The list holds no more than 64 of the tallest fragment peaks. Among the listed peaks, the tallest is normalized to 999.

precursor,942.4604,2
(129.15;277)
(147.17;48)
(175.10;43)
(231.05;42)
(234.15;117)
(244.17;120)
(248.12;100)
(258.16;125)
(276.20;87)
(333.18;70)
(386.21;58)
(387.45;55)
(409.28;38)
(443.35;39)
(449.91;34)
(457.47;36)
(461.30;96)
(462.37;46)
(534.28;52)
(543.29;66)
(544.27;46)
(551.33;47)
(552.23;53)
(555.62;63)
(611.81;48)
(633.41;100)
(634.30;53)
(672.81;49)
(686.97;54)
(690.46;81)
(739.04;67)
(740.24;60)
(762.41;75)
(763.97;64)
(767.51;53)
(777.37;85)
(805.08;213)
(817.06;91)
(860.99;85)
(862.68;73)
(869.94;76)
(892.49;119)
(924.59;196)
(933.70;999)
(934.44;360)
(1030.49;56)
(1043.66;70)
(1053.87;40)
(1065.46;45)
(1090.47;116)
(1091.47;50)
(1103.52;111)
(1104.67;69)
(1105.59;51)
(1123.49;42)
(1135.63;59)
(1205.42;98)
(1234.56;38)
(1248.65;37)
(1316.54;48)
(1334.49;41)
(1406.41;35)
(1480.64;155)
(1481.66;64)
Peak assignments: 147.17 (y1 +K), 234.15 (y2 +S), 333.18 (y3 +V), 461.30 (y4 +K), 633.41 (y6 +GD), 762.41 (y7 +E), 1090.47 (y10 +DNV), 1205.42 (y11 +D), 1480.64 (y13 +FQ), 805.08 (y14 2+ +K), 276.20 (b2 +QF), 551.33 (b4 +KF), 129.15 (y1-H2O), 443.35 (y4-H2O), 1316.54 (y12-NH3), 258.16 (b2-H2O), 386.21 (b3-H2O), 534.28 (b4-NH3), 777.37 (b6-NH3), 892.49 (b7-NH3), 1234.56 (b10-NH3), 817.06 (b14-H2O 2+), 248.12 (a2), 933.70 (p-H2O 2+), 934.44 (p-NH3 2+), 634.30 (y6 isotope), 1091.47 (y10 isotope), 1481.66 (y13 isotope)
Possible peptides: {"QFKFQDDNVEGDKVSK": 0.99}
Modifications: none
Calculated monoisotopic mass: 1882.9061 Da
Share of listed intensity explained: 63%
Backbone bonds with an ion: 11 of 15
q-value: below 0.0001
Neutral mass: 1882.906 Da
Order not shown by the fragments: Q1-F2, D7-V9, G11-D12

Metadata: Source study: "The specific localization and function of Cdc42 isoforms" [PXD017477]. Organism(s): Homo sapiens. Sample details: strain: HEK; material: cell lysate; extract: GFP-Trap immunoprecipitation, on-bead trypsin/LysC digest; time: 2 days after transfection. The protease used was trypsin. Fragment spectra were generated by HCD and measured on Orbitrap Fusion. Fragment m/z values are accurate only to about 0.5.